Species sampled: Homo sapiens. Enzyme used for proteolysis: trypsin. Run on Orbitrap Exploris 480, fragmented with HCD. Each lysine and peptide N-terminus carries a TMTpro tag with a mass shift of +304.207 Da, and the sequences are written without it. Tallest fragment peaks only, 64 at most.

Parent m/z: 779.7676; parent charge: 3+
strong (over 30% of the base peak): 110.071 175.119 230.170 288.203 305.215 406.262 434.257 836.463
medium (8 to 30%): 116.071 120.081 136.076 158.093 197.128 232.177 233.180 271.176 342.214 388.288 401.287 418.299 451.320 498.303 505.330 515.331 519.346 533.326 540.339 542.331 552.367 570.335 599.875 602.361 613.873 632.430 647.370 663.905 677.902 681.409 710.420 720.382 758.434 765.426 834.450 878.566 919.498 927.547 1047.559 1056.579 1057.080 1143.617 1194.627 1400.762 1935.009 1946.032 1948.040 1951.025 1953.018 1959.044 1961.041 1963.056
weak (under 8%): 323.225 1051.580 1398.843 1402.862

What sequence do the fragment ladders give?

The precursor ion at m/z 779.7676 carries charge 3+, so its neutral mass is 2336.281 Da.

The y-ion series, read from the C-terminus, with a start of 19.018 (water plus a proton):
y1 175.119: +156.101 = R
y2 288.203: +113.084 = L/I
y3 401.287: +113.084 = L/I
y4 515.331: +114.044 = N
y5 602.361: +87.030 = S
y6 765.426: +163.065 = Y
y7 836.463: +71.037 = A
Delta mass, final y ion to intact peptide (MH+): 1500.83 = a gap, not read here

b ions, from the N-terminus, starting at a proton (1.007):
b1 434.257: +433.250 = E with the terminal +304.21
b2 533.326: +99.069 = V
b3 647.370: +114.044 = N

Given the precursor mass, the b ion at 647.370 and the y ion at 836.463 break bonds that are 854.46 apart: a gap, not read here

These steps get as far as EVN<gap 854.46>AYSNLLR, leaving the gaps open. I and L are not distinguished.

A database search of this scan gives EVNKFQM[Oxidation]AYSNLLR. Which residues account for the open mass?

The gap of 854.46 is K[TMTpro]FQM[Oxidation], calculated 854.465.
Its calculated mass is 2336.281 Da, and the precursor gives 2336.281.

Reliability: 99%
Peak annotations:
ion	m/z
y_1	175.12
y_2	288.20
y_3	401.29
y_4	515.33
y_5	602.36
y_6	765.43
y_7	836.46
b_1	434.26
b_2	533.33
b_3	647.37
b_4++	540.34
b_5++	613.87
b_6++	677.90
y_1-NH3	158.09
y_2-NH3	271.18
y_4-NH3	498.30
y_8-CH4SO	919.50
y_9-CH4SO	1047.56
y_10-CH4SO	1194.63
a_1	406.26
a_2	505.33
prec-CH4SO+++	758.43
imm F	120.08
imm Y	136.08
whole tag	305.22